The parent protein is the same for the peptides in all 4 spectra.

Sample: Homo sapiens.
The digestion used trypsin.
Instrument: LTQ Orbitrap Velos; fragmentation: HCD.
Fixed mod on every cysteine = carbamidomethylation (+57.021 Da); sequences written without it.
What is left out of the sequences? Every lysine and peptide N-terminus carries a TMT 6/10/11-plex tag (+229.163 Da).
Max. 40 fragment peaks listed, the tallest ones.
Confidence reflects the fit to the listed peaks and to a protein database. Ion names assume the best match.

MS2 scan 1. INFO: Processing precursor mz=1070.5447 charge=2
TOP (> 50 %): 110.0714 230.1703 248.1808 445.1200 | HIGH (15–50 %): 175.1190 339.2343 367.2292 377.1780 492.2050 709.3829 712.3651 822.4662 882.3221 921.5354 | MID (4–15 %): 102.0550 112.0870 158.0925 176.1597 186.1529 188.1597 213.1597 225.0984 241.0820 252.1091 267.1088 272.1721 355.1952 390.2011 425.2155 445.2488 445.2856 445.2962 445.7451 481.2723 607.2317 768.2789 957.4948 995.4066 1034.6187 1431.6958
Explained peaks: 102.0550 is imm(E) | 110.0714 is imm(H) | 112.0870 is imm(R-NH3) | 158.0925 is y1-NH3 | 175.1190 is y1 | 213.1597 is IV internal | 230.1703 is tag ion | 339.2343 is a1 | 367.2292 is b1 | 377.1780 is y3 | 481.2723 is b3 | 492.2050 is y4 | 607.2317 is y5 | 709.3829 is b5 | 822.4662 is b6 | 921.5354 is b7 | 1034.6187 is b8 | 1431.6958 is y12
Sequence: HGGLDIVIIEQEDDSDR
P(correct): 0.99

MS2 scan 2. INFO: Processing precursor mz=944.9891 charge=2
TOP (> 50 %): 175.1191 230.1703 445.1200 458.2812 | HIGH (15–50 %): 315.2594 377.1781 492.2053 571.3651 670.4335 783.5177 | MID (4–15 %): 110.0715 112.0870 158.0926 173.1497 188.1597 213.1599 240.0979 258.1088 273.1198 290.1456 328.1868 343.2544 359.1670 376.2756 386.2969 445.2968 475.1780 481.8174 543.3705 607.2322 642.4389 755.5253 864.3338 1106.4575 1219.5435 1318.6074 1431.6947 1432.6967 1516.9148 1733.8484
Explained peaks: 112.0870 is imm(R-NH3) | 158.0926 is y1-NH3 | 175.1191 is y1 | 213.1599 is IV internal | 230.1703 is tag ion | 240.0979 is EQ-H2O internal | 258.1088 is EQ internal | 273.1198 is y2-NH3 | 290.1456 is y2 | 315.2594 is a1 | 328.1868 is DIV internal | 343.2544 is b1 | 359.1670 is y3-H2O | 377.1781 is y3 | 458.2812 is b2 | 475.1780 is y4-NH3 | 492.2053 is y4 | 543.3705 is a3 | 571.3651 is b3 | 607.2322 is y5 | 642.4389 is a4 | 670.4335 is b4 | 755.5253 is a5 | 783.5177 is b5 | 864.3338 is y7 | 1106.4575 is y9 | 1219.5435 is y10 | 1318.6074 is y11 | 1431.6947 is y12 | 1432.6967 is y12 isotope
Sequence: LDIVIIEQEDDSDR
P(correct): 0.99

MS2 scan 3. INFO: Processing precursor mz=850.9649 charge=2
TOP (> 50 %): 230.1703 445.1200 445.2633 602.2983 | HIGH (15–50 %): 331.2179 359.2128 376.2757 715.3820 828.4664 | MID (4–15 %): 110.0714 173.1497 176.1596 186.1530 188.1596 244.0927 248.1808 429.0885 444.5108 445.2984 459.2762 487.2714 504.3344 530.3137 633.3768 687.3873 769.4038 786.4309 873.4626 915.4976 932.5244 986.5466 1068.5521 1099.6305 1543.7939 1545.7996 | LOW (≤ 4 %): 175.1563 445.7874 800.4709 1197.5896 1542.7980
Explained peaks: 110.0714 is imm(H) | 230.1703 is tag ion | 244.0927 is QD internal | 331.2179 is a1 | 359.2128 is b1 | 376.2757 is y1 | 459.2762 is a2 | 487.2714 is b2 | 504.3344 is y2 | 602.2983 is b3 | 633.3768 is y3 | 687.3873 is a4 | 715.3820 is b4 | 769.4038 is y4-NH3 | 786.4309 is y4 | 800.4709 is a5 | 828.4664 is b5 | 873.4626 is y5 | 915.4976 is b6 | 986.5466 is y6 | 1068.5521 is b7 | 1099.6305 is y7 | 1197.5896 is b8
Sequence: EQDLLSH(ox)EQK
P(correct): 0.90

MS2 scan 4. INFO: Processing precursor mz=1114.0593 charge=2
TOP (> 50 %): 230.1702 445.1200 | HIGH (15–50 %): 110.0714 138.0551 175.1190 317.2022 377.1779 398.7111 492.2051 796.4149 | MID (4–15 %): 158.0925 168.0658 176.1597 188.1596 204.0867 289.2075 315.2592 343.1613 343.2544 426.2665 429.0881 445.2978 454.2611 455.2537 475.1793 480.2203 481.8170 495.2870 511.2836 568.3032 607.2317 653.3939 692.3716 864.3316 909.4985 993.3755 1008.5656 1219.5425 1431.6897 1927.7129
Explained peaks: 110.0714 is imm(H) | 158.0925 is y1-NH3 | 175.1190 is y1 | 230.1702 is tag ion | 289.2075 is a1 | 317.2022 is b1 | 343.1613 is GGLD internal | 377.1779 is y3 | 426.2665 is a2 | 454.2611 is b2 | 475.1793 is y4-NH3 | 492.2051 is y4 | 511.2836 is b3 | 568.3032 is b4 | 607.2317 is y5 | 796.4149 is b6 | 864.3316 is y7 | 909.4985 is b7 | 993.3755 is y8 | 1008.5656 is b8 | 1219.5425 is y10 | 1431.6897 is y12
Sequence: SHGGLDIVIIEQEDDSDR
P(correct): 0.99

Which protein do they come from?
Semenogelin-1 (SEMG1, P04279).

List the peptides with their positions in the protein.
EQDLLSHEQK (414-423), SHGGLDIVIIEQEDDSDR (430-447), HGGLDIVIIEQEDDSDR (431-447), LDIVIIEQEDDSDR (434-447).

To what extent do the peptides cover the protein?
28/462 residues (6%).